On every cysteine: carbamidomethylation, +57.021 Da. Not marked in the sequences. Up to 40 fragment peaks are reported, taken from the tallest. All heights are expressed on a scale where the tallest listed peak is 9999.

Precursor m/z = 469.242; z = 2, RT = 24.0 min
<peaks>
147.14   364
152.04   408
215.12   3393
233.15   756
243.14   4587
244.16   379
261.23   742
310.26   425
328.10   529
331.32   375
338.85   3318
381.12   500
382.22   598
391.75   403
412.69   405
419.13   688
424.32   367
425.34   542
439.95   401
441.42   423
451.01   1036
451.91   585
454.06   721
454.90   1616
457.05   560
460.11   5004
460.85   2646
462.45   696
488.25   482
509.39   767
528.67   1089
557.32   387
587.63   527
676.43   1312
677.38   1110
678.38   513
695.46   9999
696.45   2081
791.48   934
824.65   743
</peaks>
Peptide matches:
1. LEWQAYK	0.99
Elemental formula: C45H64N10O12
Bonds covered: 5 of 6
Protein's organism: Trypanosoma brucei
Precursor neutral mass: 936.469 Da
Peaks accounted for:
147.14 → y1
310.26 → y2
509.39 → y4
695.46 → y5
243.14 → b2
557.32 → b4
791.48 → b6
215.12 → a2
460.11 → precursor-18^2
696.45 → y5 iso1

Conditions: The biological material was derived from Trypanosoma brucei brucei TREU927. Proteolysis was carried out with trypsin. The experiment used LTQ Orbitrap Elite as its mass spectrometer. The fragment scans are low resolution (about ±0.5 m/z).